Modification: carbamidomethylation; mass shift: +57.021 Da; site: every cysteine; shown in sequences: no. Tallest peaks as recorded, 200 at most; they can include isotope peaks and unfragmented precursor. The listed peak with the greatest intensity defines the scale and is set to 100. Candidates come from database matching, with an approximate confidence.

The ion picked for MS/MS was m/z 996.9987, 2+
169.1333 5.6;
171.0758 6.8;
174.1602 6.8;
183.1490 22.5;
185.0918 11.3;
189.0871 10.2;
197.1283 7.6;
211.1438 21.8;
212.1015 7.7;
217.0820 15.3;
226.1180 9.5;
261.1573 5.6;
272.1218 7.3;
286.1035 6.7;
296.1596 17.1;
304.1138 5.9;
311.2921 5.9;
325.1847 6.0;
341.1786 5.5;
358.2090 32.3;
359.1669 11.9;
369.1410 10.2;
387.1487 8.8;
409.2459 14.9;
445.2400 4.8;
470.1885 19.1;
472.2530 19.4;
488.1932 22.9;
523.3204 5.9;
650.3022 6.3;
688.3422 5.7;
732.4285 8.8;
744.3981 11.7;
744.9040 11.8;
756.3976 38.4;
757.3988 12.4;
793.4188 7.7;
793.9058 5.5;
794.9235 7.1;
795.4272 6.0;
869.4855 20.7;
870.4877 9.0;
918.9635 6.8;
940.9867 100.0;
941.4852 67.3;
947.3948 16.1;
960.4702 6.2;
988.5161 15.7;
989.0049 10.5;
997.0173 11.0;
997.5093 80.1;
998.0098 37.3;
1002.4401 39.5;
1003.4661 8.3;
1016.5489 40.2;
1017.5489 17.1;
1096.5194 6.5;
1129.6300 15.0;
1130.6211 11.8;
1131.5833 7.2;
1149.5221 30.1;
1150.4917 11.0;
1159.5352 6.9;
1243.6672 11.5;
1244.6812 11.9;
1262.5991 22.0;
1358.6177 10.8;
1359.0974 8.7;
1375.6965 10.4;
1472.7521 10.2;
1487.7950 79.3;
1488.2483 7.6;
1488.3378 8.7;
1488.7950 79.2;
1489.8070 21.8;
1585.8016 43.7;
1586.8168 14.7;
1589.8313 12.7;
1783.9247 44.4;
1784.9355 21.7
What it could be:
1) SESTTPFNLFIGNLNPNK (confidence 99%)
Calculated mass: 1991.9953 Da | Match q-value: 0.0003 | Precursor neutral mass: 1991.983 Da | Peptide ends: one end was not made by the enzyme | Order not fixed by the main ion series: S1-E2, P6-F7, G12-L14, N17-K18
Fragment assignments: 1487.7950 is y13 | 1488.7950 is y13 iso1 | 1016.5489 is y9 | 756.3976 is y7 | 358.2090 is y3 | 488.1932 is b5-H2O | 1489.8070 is y13 iso2 | 869.4855 is y8 | 472.2530 is y4 | 1017.5489 is y9 iso1 | 217.0820 is b2 | 1129.6300 is y10 | 757.3988 is y7 iso1 | 1244.6812 is y11 iso1 | 744.9040 is y13++ iso1 | 744.3981 is y13++ | 1243.6672 is y11 | 189.0871 is a2 | 870.4877 is y8 iso1 | 387.1487 is b4-H2O | 794.9235 is y14++ | 286.1035 is b3-H2O | 795.4272 is y14++ iso1 | 325.1847 is int. LNP | 304.1138 is b3 | 261.1573 is y2 | 341.1786 is y3-NH3

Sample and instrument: organism=Cricetulus griseus. Sample conditions: strain: CHO-K1 (monoclonal antibody producing); material: cells; medium: SFM-II; treatment: temperature shift to 31 °C. The digesting enzyme was trypsin. Instrument used: Orbitrap Eclipse. Fragmentation used: HCD.